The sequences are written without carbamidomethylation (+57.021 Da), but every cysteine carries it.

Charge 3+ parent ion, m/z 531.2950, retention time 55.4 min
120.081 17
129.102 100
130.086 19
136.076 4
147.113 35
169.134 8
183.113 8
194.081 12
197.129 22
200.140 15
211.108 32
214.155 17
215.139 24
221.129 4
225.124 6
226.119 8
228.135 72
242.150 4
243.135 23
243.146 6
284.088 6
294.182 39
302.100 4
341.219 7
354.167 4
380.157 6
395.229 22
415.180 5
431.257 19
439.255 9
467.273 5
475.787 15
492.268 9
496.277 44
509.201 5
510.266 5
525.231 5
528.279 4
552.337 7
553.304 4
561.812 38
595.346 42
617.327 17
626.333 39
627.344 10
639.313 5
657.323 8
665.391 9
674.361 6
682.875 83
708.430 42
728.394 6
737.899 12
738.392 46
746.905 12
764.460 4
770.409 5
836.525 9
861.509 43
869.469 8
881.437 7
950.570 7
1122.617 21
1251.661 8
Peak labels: 120.081 immonium F | 129.102 y1-H2O | 130.086 y1-NH3 | 147.113 y1 | 200.140 a2 | 211.108 b2-NH3 | 214.155 internal QL-CO | 215.139 internal LE-CO | 225.124 internal LE-H2O | 228.135 b2 | 242.150 internal QL | 243.135 internal LE | 243.146 internal NK | 284.088 internal EGD-H2O | 294.182 y2 | 302.100 internal EGD | 341.219 b3 | 395.229 y3 | 415.180 internal LEGD | 467.273 y8-NH3^2 | 475.787 y8^2 | 496.277 y4 | 553.304 y10-NH3^2 | 561.812 y10^2 | 595.346 y5 | 617.327 y11-H2O^2 | 626.333 y11^2 | 674.361 y12-NH3^2 | 682.875 y12^2 | 708.430 y6 | 737.899 y13-H2O^2 | 738.392 y13-NH3^2 | 746.905 y13^2 | 836.525 y7 | 950.570 y8 | 1122.617 y10 | 1251.661 y11
First choice: VQLEGDNKLVTTFK
Probability correct: 99%
Bonds covered: 12 of 13; Protein match: Fatty acid-binding protein, liver (FABP1, P07148); Residues: 83-96

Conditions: The origin of the sample is Homo sapiens. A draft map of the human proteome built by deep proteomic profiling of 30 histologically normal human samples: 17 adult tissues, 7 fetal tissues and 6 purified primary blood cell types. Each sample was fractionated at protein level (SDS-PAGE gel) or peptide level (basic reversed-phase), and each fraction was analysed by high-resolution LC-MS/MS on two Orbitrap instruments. Conditions of this sample: clinical group: histologically normal; time: fetal; material: liver; extract: basic reversed-phase peptide fractionation; method: basic reversed-phase fractionation, LTQ Orbitrap Elite; fraction: 11. Precursors were fragmented using HCD.